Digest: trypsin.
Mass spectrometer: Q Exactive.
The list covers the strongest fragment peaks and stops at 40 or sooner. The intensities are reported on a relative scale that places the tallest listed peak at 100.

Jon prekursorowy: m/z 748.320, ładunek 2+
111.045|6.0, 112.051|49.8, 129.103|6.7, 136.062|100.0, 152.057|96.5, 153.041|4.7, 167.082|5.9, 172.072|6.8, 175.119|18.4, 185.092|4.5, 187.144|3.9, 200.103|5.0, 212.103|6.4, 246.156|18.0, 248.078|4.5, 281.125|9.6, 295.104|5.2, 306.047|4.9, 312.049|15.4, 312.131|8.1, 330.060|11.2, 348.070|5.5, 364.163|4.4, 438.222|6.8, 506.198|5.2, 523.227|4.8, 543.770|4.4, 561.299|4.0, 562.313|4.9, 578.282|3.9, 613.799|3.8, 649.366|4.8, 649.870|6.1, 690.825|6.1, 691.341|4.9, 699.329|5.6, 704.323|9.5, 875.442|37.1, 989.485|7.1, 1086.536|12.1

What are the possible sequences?
NGAS[Phospho]PNPSEQMKR
How sure: 0.99
Alternative assignments: none found

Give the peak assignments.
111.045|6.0 unknown, 112.051|49.8 unknown, 129.103|6.7 unknown, 136.062|100.0 unknown, 152.057|96.5 unknown, 153.041|4.7 unknown, 167.082|5.9 unknown, 172.072|6.8 b2, 175.119|18.4 y1, 185.092|4.5 unknown, 187.144|3.9 unknown, 200.103|5.0 unknown, 212.103|6.4 unknown, 246.156|18.0 unknown, 248.078|4.5 unknown, 281.125|9.6 unknown, 295.104|5.2 unknown, 306.047|4.9 unknown, 312.049|15.4 unknown, 312.131|8.1 b4-H3PO4, 330.060|11.2 unknown, 348.070|5.5 unknown, 364.163|4.4 unknown, 438.222|6.8 y7²⁺, 506.198|5.2 unknown, 523.227|4.8 b6-H3PO4, 543.770|4.4 y9²⁺, 561.299|4.0 unknown, 562.313|4.9 y4, 578.282|3.9 y10-H3PO4²⁺, 613.799|3.8 y11-H3PO4²⁺, 649.366|4.8 unknown, 649.870|6.1 unknown, 690.825|6.1 unknown, 691.341|4.9 unknown, 699.329|5.6 prec-H3PO4²⁺, 704.323|9.5 unknown, 875.442|37.1 y7, 989.485|7.1 y8, 1086.536|12.1 y9

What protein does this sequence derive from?
SOM1 protein (NCU05791, V5IKI4), residues 481 to 493.

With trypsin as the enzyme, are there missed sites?
The sequence shows 1: after K12.

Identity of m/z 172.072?
That's b2 at m/z 172.072, in other words the first 2 residues (NG), charge 1+.

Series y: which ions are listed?
y1, y4, y7, y8 and y9.